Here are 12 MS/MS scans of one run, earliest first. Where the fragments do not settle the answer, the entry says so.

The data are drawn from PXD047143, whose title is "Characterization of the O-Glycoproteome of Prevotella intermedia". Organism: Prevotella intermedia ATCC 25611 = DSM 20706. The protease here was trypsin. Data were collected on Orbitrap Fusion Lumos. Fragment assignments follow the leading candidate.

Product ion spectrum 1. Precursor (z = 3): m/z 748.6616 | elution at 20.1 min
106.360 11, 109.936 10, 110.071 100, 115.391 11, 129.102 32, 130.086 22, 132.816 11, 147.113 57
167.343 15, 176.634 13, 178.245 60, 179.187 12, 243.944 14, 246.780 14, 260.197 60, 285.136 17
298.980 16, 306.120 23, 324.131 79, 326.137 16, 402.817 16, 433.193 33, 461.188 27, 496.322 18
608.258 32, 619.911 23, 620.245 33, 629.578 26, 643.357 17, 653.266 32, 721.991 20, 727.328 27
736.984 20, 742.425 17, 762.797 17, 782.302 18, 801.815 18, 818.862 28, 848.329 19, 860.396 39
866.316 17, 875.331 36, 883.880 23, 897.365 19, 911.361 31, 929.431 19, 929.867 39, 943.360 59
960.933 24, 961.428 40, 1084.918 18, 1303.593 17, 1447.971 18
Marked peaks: 110.07 is imm. H, 129.10 is y1-H2O+, 130.09 is y1-NH3+, 147.11 is y1+, 260.20 is y2+, 285.14 is internal HF, 306.12 is b3-H2O+, 324.13 is b3+, 433.19 is a4+, 461.19 is b4+, 496.32 is y4+, 608.26 is b5+, 643.36 is y5+, 727.33 is prec-CH4SO+++, 742.43 is y6-CH4SO+, 818.86 is y13++, 866.32 is b14-NH3++, 883.88 is y14-NH3++, 943.36 is b15++, 960.93 is y15++, 961.43 is y15++ M+1
Possible peptides:
1. GEHHFSQSM[Dioxidation]NNHYM[Oxidation]HVIK (0.35)

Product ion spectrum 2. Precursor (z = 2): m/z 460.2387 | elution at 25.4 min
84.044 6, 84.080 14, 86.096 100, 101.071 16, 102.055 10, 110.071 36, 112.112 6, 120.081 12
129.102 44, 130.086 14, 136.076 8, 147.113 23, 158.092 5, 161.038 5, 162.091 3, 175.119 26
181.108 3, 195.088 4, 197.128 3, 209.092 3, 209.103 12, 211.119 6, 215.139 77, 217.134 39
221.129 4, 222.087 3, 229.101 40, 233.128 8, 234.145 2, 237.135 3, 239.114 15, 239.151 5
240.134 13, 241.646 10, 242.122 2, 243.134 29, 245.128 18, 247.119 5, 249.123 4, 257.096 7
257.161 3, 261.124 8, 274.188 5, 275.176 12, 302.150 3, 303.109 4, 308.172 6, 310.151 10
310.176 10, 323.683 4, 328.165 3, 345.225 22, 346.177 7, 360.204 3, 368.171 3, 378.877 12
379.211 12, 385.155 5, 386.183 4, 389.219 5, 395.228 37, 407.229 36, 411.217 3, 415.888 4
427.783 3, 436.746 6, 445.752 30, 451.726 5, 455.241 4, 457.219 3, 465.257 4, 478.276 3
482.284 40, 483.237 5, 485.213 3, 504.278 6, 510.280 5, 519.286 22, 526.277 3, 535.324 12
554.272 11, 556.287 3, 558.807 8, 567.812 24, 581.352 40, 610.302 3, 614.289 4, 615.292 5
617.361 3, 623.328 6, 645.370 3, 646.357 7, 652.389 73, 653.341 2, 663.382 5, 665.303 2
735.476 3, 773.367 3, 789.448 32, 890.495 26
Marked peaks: 84.04 is imm. Q-NH3, 84.08 is imm. K-NH3, 86.10 is imm. L/I, 101.07 is imm. Q, 129.10 is y1-H2O+, 130.09 is y1-NH3+, 136.08 is imm. Y, 147.11 is y1+, 229.10 is a2+, 257.10 is b2+, 310.18 is y2+, 323.68 is y5-NH3++, 385.16 is b3+, 389.22 is y3-H2O+, 407.23 is y3+, 451.73 is prec-NH3++, 535.32 is y4+, 610.30 is b5+, 646.36 is y5-NH3+, 663.38 is y5+, 773.37 is b6+
Possible peptides:
1. C[Pyro-carbamidomethyl]IQKPYK (0.75)

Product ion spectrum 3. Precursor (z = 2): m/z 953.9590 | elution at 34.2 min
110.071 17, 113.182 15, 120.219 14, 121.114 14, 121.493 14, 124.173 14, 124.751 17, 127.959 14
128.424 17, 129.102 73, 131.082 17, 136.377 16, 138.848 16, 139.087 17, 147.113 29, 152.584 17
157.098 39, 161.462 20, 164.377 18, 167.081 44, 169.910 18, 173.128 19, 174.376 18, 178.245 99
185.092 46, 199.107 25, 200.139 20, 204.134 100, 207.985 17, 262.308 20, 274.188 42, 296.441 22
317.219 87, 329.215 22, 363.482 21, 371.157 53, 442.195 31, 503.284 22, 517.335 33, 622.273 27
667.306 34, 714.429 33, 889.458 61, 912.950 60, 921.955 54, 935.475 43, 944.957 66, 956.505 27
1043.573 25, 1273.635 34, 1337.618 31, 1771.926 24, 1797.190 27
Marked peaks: 129.10 is y1-H2O+, 147.11 is y1+, 157.10 is a2+, 167.08 is b2-H2O+, 185.09 is b2+, 204.13 is y2+, 317.22 is y3+, 371.16 is b4+, 442.20 is b5+, 517.34 is y5+, 622.27 is b12++, 667.31 is b7-H2O+, 921.96 is prec-CH4SO++, 944.96 is prec-H2O++, 1043.57 is y10-CH4SO+, 1273.64 is y12-CH4SO+, 1337.62 is y12+
Possible peptides:
1. [Acetyl]-AAEGAKDDLDNTM[Oxidation]SLLGK (0.85)
Intensity explained: 47%
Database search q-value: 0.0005

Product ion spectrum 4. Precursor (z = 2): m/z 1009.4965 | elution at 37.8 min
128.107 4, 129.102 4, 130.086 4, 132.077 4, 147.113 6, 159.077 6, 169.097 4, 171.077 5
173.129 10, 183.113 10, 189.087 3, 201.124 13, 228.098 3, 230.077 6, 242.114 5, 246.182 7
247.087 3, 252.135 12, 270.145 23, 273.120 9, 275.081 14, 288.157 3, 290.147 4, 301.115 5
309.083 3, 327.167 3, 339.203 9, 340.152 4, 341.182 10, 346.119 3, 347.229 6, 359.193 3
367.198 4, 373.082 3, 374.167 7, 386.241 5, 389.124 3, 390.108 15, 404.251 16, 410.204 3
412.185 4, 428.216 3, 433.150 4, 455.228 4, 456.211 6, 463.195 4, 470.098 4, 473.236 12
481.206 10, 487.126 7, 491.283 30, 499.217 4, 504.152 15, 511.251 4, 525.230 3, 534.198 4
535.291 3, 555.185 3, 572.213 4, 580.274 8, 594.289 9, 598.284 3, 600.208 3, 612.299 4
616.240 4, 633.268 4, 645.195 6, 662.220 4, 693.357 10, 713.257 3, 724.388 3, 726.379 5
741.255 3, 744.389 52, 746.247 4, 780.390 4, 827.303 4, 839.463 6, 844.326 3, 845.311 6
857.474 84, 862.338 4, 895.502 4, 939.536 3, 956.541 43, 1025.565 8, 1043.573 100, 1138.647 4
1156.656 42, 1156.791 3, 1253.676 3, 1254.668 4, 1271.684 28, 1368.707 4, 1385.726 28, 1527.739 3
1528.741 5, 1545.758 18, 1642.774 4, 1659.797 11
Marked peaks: 129.10 is y1-H2O+, 130.09 is y1-NH3+, 147.11 is y1+, 159.08 is internal SA, 171.08 is internal TS-H2O, 173.13 is a2+, 183.11 is b2-H2O+, 189.09 is internal TS, 201.12 is b2+, 230.08 is internal ND, 246.18 is y2+, 247.09 is internal NC[Carbamidomethyl]-CO, 270.15 is b3-H2O+, 273.12 is internal SAN, 275.08 is internal NC[Carbamidomethyl], 288.16 is b3+, 341.18 is b4-H2O+, 346.12 is internal ANC[Carbamidomethyl], 347.23 is y3+, 359.19 is b4+, 367.20 is internal VID[Dehydrated]G, 374.17 is internal TSAN, 386.24 is y4-H2O+, 389.12 is internal NC[Carbamidomethyl]N, 390.11 is internal C[Carbamidomethyl]ND, 404.25 is y4+, 433.15 is internal SANC[Carbamidomethyl], 455.23 is b5-H2O+, 456.21 is b5-NH3+, 473.24 is b5+, 491.28 is y5+, 504.15 is internal NC[Carbamidomethyl]ND, 616.24 is b6-NH3+, 633.27 is b6+, 726.38 is y8-H2O+, 744.39 is y8+, 839.46 is y9-H2O+, 844.33 is b8-H2O+, 845.31 is b8-NH3+, 857.47 is y9+, 862.34 is b8+, 956.54 is y10+, 1025.57 is y11-H2O+, 1043.57 is y11+, 1138.65 is y12-H2O+, 1156.66 is y12+, 1253.68 is y13-H2O+, 1254.67 is y13-NH3+, 1271.68 is y13+, 1368.71 is y14-NH3+, 1385.73 is y14+, 1528.74 is y15-NH3+, 1545.76 is y15+, 1642.77 is y16-NH3+, 1659.80 is y16+
Possible peptides:
1. VTSANC[Carbamidomethyl]NDLSVID[Dehydrated]GVSGTVK (0.85)
Intensity explained: 78%
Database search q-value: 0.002

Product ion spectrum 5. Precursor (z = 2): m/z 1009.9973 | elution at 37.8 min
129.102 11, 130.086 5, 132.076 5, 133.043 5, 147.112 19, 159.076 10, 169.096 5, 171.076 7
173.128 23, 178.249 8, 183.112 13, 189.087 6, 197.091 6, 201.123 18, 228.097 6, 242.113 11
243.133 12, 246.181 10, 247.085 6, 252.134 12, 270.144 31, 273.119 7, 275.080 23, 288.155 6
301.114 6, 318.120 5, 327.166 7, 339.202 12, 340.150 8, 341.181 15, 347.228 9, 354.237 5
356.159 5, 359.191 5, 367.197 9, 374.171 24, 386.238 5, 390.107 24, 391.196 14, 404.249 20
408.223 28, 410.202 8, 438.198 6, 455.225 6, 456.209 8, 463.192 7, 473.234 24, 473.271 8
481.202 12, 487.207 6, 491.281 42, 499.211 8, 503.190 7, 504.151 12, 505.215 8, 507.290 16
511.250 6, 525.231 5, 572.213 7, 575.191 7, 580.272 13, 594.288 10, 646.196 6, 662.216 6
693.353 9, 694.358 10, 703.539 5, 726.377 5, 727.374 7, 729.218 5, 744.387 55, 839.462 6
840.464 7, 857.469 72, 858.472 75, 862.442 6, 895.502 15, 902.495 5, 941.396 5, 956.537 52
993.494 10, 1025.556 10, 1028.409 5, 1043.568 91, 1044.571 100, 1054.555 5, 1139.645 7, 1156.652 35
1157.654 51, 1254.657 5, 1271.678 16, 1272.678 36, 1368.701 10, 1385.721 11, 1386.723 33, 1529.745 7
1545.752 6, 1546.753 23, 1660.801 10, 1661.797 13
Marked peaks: 129.10 is y1-H2O+, 130.09 is y1-NH3+, 133.04 is imm. C(cam), 147.11 is y1+, 173.13 is a2+, 183.11 is b2-H2O+, 201.12 is b2+, 270.14 is b3-H2O+, 273.12 is internal SAN, 288.16 is b3+, 339.20 is internal KID[Dehydrated], 341.18 is b4-H2O+, 359.19 is b4+, 367.20 is internal ID[Dehydrated]GV, 390.11 is internal C[Carbamidomethyl]ND, 455.23 is b5-H2O+, 456.21 is b5-NH3+, 473.23 is b5+, 503.19 is internal C[Carbamidomethyl]NDL, 504.15 is internal NC[Carbamidomethyl]ND, 1044.57 is y11+, 1139.65 is y12-H2O+, 1157.65 is y12+, 1254.66 is y13-H2O+, 1272.68 is y13+, 1368.70 is y14-H2O+, 1386.72 is y14+, 1546.75 is y15+, 1660.80 is y16+, 1661.80 is y16+ M+1
Possible peptides:
1. VTSANC[Carbamidomethyl]NDLSKID[Dehydrated]GVSGTAK (0.35)
2. VTSANC[Carbamidomethyl]NDLSKIDGVSGT[Dehydrated]AK (0.10)
3. VTSANC[Carbamidomethyl]NDLS[Dehydrated]KIDGVSGTAK (0.10)
4. VTSANC[Carbamidomethyl]NDLSKIDGVS[Dehydrated]GTAK (0.10)
Same sequence; the site is what is uncertain.

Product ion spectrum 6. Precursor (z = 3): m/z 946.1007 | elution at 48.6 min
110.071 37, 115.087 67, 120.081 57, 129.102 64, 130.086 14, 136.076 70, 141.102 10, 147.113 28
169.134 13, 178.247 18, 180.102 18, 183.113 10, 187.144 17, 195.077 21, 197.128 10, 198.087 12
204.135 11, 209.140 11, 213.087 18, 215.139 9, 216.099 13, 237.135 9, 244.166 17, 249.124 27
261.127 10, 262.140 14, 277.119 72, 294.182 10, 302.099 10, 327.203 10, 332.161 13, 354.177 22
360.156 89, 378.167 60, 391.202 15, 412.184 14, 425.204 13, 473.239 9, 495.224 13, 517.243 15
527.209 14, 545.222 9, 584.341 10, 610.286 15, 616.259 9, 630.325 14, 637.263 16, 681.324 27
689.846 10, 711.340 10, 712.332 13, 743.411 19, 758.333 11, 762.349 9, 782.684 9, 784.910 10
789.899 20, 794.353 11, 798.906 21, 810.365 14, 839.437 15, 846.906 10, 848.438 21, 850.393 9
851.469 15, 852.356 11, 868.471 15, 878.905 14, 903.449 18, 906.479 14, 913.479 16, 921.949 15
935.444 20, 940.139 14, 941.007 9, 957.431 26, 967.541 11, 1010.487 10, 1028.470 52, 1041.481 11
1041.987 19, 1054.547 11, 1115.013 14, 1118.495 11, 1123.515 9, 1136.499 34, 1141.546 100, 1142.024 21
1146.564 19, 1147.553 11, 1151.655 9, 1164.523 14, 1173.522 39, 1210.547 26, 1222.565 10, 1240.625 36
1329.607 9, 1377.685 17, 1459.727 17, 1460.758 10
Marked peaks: 110.07 is imm. H, 120.08 is imm. F, 129.10 is y1-H2O+, 130.09 is y1-NH3+, 147.11 is y1+, 244.17 is y2+, 249.12 is a2+, 277.12 is b2+, 327.20 is y3-CH4SO+, 360.16 is b3-H2O+, 378.17 is b3+, 391.20 is y3+, 473.24 is b4-H2O+, 810.37 is y13++, 957.43 is b9-H2O+, 1164.52 is y20-H2O++, 1173.52 is y20++, 1210.55 is y9+, 1329.61 is y10-H2O+
Possible peptides:
1. FETLPGDNTLEGSQHPEW[Dioxidation]LFDM[Oxidation]PK (0.35)

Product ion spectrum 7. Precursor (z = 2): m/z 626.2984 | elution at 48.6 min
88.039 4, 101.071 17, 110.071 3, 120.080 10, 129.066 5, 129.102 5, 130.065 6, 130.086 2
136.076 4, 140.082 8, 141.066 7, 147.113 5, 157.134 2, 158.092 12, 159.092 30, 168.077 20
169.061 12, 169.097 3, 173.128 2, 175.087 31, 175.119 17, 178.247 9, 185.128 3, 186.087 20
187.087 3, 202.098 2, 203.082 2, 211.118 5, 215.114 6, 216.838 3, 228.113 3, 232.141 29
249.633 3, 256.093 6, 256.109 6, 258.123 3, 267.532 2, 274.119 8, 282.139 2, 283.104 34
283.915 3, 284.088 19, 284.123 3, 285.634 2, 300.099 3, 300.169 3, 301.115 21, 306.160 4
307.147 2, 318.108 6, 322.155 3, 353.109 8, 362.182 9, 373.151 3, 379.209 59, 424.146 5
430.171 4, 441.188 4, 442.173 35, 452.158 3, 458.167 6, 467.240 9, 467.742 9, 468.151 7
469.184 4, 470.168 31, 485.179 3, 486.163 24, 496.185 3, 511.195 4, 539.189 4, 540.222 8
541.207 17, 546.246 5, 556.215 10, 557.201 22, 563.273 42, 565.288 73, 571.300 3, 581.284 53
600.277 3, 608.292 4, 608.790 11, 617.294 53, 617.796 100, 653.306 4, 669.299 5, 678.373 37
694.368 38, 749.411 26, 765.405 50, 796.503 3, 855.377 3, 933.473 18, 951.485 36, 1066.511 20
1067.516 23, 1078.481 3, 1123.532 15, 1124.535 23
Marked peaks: 88.04 is imm. D, 101.07 is a1+, 120.08 is imm. F, 157.13 is internal AI-CO, 158.09 is a2+, 159.09 is imm. W, 168.08 is b2-H2O+, 169.06 is b2-NH3+, 175.12 is y1+, 185.13 is internal AI, 186.09 is b2+, 215.11 is y2-NH3+, 232.14 is y2+, 258.12 is internal WA, 283.10 is b3-H2O+, 284.09 is b3-NH3+, 301.12 is b3+, 362.18 is y3-NH3+, 373.15 is internal DWA, 379.21 is y3+, 430.17 is internal GDWA, 469.18 is b4-H2O+, 470.17 is b4-NH3+, 540.22 is b5-H2O+, 541.21 is b5-NH3+, 563.27 is y4-H2O+, 581.28 is y4+, 617.29 is prec-H2O++, 653.31 is b6-H2O+, 694.37 is y5+, 765.41 is y6+, 855.38 is b7-H2O+, 951.49 is y7+, 1066.51 is y8+, 1067.52 is y8+ M+1, 1123.53 is y9+
Possible peptides:
1. QGDWAIW[Oxidation]FGR (0.55)
2. QGDW[Oxidation]AIWFGR (0.15)
Same sequence; the site is what is uncertain.

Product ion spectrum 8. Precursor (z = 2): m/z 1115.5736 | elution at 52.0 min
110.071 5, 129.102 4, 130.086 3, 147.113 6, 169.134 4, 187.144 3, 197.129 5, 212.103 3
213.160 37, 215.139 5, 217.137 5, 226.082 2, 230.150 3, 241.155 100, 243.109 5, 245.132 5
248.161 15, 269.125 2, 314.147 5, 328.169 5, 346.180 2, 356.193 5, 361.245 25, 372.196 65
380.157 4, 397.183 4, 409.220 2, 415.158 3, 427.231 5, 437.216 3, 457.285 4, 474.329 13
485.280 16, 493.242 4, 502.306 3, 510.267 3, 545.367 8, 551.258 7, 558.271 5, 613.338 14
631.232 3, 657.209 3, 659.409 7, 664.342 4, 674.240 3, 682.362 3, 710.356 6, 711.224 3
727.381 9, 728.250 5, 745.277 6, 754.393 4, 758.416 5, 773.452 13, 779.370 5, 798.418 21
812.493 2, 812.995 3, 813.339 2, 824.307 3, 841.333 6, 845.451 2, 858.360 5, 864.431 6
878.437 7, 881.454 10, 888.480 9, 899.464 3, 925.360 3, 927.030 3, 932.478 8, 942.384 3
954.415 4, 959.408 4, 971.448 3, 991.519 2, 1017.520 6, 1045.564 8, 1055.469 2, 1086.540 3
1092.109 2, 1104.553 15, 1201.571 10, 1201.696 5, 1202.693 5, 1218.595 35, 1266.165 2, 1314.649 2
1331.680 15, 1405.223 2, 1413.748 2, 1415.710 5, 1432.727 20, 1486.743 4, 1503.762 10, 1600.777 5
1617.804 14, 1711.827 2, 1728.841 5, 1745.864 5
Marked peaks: 129.10 is y1-H2O+, 130.09 is y1-NH3+, 147.11 is y1+, 187.14 is internal TI-CO, 197.13 is internal TI-H2O, 213.16 is a2+, 215.14 is internal TI, 217.14 is internal LM-CO, 230.15 is y2-H2O+, 241.16 is b2+, 243.11 is internal QN, 245.13 is internal LM, 248.16 is y2+, 314.15 is internal QNA, 356.19 is internal LQN, 361.25 is y3+, 372.20 is b3+, 415.16 is internal DNNA, 427.23 is internal LQNA, 457.29 is a4+, 474.33 is y4+, 485.28 is b4+, 545.37 is y5+, 613.34 is b5+, 659.41 is y6+, 710.36 is b6-NH3+, 727.38 is b6+, 773.45 is y7+, 798.42 is b7+, 864.43 is y16-H2O++, 881.45 is b8-H2O+, 888.48 is y8+, 899.46 is b8+, 1017.52 is y9+, 1086.54 is y10-H2O+, 1104.55 is y10+, 1201.57 is y11-NH3+, 1218.60 is y11+, 1314.65 is y12-NH3+, 1331.68 is y12+, 1415.71 is y13-NH3+, 1432.73 is y13+, 1486.74 is y14-NH3+, 1503.76 is y14+, 1600.78 is y15-NH3+, 1617.80 is y15+, 1728.84 is y16-NH3+, 1745.86 is y16+
Possible peptides:
1. [Delta:H(2)C(2)]-TLMLQNATINSEDNNAILTK (0.85)
Intensity explained: 75%
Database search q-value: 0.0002

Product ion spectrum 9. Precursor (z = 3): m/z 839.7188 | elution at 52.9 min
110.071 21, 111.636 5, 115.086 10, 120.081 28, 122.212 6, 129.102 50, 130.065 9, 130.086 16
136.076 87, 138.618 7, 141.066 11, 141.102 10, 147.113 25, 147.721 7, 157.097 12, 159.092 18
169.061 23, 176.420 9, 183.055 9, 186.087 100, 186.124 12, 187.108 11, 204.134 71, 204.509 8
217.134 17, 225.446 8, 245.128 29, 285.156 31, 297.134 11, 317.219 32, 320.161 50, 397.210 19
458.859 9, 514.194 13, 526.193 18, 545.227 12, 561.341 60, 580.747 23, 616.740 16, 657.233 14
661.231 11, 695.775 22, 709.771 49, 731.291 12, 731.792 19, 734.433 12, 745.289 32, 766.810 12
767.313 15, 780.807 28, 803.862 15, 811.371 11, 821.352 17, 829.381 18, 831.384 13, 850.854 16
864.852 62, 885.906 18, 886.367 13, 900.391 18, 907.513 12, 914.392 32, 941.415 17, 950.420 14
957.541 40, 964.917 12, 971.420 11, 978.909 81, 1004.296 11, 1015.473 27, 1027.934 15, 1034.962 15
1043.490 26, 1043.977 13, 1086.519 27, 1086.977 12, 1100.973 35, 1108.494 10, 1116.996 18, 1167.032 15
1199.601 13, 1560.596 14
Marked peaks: 120.08 is imm. F, 129.10 is y1-H2O+, 130.09 is y1-NH3+, 147.11 is y1+, 159.09 is imm. W, 169.06 is b2-NH3+, 186.09 is b2+, 186.12 is y2-H2O+, 187.11 is y2-NH3+, 204.13 is y2+, 285.16 is b3+, 317.22 is y3+, 397.21 is internal PAVE, 561.34 is y5+, 803.86 is y16-NH3++, 885.91 is y17++, 941.42 is y18-H2O++, 950.42 is y18++, 957.54 is y9+, 1034.96 is y19-NH3++, 1108.49 is y20-NH3++, 1117.00 is y20++, 1560.60 is b14+
Possible peptides:
1. GQVFWEFQGDGEAAPAVEPFIGK, carrying a calcium ion in place of two protons (+37.947 Da) at an undetermined site (0.40)

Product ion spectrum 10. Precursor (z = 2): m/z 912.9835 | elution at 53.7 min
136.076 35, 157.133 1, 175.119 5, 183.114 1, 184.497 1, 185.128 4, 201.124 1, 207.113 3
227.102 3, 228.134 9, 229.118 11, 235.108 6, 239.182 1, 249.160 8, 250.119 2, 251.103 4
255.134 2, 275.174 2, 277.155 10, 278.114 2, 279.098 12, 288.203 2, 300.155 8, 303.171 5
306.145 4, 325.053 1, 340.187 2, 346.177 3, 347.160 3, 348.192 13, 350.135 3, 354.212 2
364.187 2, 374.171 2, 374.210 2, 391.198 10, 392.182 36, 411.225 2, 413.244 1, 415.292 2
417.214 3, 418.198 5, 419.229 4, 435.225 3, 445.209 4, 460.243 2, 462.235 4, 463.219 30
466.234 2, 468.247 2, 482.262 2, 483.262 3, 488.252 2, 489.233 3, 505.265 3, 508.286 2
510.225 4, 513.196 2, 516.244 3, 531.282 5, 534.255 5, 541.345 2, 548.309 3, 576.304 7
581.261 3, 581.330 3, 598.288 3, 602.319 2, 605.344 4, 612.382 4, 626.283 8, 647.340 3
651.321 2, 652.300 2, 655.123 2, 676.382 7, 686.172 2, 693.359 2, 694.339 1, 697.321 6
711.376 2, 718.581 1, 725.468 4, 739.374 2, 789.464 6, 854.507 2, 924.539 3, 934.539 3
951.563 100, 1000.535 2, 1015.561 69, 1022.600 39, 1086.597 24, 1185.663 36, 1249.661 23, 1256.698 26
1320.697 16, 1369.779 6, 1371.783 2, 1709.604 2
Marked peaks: 136.08 is imm. Y, 175.12 is y1+, 201.12 is a2+, 229.12 is b2+, 288.20 is y2+, 306.15 is internal AYA, 340.19 is internal PEI, 348.19 is internal YLA, 364.19 is a3+, 374.17 is b3-H2O+, 392.18 is b3+, 411.23 is internal APEI, 419.23 is internal LAYA, 463.22 is internal N[Deamidated]YLA, 482.26 is internal PEIAA, 505.27 is b4+, 508.29 is y9++, 541.35 is y5-CH4SO+, 548.31 is a5+, 576.30 is b5+, 581.33 is internal PEIAAV, 605.34 is y5+, 612.38 is y6-CH4SO+, 676.38 is y6+, 725.47 is y7-CH4SO+, 789.46 is y7+, 854.51 is y8-CH4SO+, 951.56 is y9-CH4SO+, 1015.56 is y9+, 1022.60 is y10-CH4SO+, 1086.60 is y10+, 1185.66 is y11-CH4SO+, 1249.66 is y11+, 1256.70 is y12-CH4SO+, 1320.70 is y12+, 1369.78 is y13-CH4SO+
Possible peptides:
1. IN[Deamidated]YLAYAPEIAAVM[Oxidation]LR (0.98)
Intensity explained: 71%
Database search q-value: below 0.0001

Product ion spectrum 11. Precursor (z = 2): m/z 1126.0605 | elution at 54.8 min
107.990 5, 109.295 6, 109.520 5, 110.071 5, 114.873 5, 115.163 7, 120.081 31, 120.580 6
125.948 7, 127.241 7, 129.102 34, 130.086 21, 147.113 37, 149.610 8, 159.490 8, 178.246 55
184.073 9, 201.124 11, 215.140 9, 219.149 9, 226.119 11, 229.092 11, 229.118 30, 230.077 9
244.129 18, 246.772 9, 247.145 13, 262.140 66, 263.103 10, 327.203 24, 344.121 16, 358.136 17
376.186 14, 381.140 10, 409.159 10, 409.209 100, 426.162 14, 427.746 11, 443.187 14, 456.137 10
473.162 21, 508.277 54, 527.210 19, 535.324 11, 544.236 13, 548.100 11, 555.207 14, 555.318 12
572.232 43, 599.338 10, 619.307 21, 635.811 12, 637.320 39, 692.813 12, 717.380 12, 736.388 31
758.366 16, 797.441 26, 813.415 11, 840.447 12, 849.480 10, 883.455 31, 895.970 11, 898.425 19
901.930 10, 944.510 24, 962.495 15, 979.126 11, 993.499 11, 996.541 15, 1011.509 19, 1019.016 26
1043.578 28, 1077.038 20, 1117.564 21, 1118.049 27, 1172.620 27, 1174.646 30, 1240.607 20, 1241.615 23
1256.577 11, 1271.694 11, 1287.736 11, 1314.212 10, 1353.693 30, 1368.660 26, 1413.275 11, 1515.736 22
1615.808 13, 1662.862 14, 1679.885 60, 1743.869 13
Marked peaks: 120.08 is imm. F, 129.10 is y1-H2O+, 130.09 is y1-NH3+, 147.11 is y1+, 201.12 is internal LD-CO, 219.15 is internal FV-CO, 229.09 is internal NN, 229.12 is internal LD, 230.08 is internal N[Deamidated]N, 244.13 is y2-H2O+, 247.15 is internal FV, 262.14 is y2+, 263.10 is internal FD, 327.20 is internal PTK, 344.12 is internal N[Deamidated]NN, 358.14 is internal NNE, 376.19 is internal FVE, 409.21 is y3+, 426.16 is b4-NH3+, 443.19 is b4+, 473.16 is internal N[Deamidated]NNE, 508.28 is y4+, 544.24 is a5+, 555.21 is b5-NH3+, 555.32 is internal PTKLD, 572.23 is b5+, 619.31 is y5-H2O+, 637.32 is y5+, 736.39 is y6+, 758.37 is b13++, 840.45 is y14++, 883.46 is y7+, 895.97 is y15-H2O++, 898.43 is b8+, 993.50 is b9-H2O+, 996.54 is y8+, 1011.51 is b9+, 1019.02 is y17++, 1240.61 is y10+, 1241.62 is y10+ M+1, 1353.69 is y11+, 1368.66 is b12+, 1515.74 is b13+, 1662.86 is y14-NH3+, 1679.89 is y14+
Possible peptides:
1. VN[Deamidated]NNEPTKLDELFVEVFDK (0.95)
Intensity explained: 64%
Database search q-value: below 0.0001

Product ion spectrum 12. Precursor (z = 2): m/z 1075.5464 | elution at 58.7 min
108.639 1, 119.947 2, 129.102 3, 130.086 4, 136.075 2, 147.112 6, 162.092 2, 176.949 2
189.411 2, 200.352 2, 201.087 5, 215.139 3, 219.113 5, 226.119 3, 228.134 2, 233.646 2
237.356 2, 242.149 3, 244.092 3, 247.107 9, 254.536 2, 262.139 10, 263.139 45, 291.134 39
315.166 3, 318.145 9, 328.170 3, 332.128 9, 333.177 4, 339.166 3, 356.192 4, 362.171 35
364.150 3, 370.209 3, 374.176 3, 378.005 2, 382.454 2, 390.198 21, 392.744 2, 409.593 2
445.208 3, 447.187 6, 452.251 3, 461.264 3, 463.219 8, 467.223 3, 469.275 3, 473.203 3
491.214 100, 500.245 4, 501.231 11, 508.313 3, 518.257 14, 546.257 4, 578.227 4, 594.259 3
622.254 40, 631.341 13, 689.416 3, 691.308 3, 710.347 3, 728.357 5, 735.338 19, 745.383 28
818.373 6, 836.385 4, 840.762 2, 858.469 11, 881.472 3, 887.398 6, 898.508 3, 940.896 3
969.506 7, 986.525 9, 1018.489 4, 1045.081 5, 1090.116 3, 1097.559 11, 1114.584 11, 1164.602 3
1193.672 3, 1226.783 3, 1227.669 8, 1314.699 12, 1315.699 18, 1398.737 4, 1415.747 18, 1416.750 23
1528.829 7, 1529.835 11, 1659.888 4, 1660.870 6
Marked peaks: 129.10 is y1-H2O+, 130.09 is y1-NH3+, 136.08 is imm. Y, 147.11 is y1+, 201.09 is internal AE, 215.14 is internal LT, 228.13 is internal LN, 242.15 is internal LQ, 244.09 is internal GAD, 262.14 is y2+, 263.14 is a2+, 291.13 is b2+, 315.17 is y3-H2O+, 332.13 is internal AEM, 333.18 is y3+, 356.19 is internal QLN, 362.17 is b3+, 364.15 is internal YAE, 370.21 is internal LQQ, 374.18 is internal EML, 390.20 is y4+, 445.21 is internal AEML, 463.22 is a4+, 469.28 is internal QLNL, 473.20 is b4-H2O+, 491.21 is b4+, 500.25 is y5-H2O+, 501.23 is y5-NH3+, 518.26 is y5+, 594.26 is a5+, 622.25 is b5+, 631.34 is y6+, 728.36 is y7-NH3+, 735.34 is b6+, 745.38 is y7+, 818.37 is b7-H2O+, 836.39 is b7+, 858.47 is y8+, 969.51 is y9-NH3+, 986.53 is y9+, 1018.49 is b9-H2O+, 1097.56 is y10-NH3+, 1114.58 is y10+, 1227.67 is y11+, 1314.70 is y12+, 1315.70 is y12+ M+1, 1415.75 is y13+, 1416.75 is y13+ M+1, 1528.83 is y14+, 1529.84 is y14+ M+1
Possible peptides:
1. [Delta:H(2)C(2)]-TYAEMLTSLQQLNLQGADK (0.90)
Intensity explained: 82%
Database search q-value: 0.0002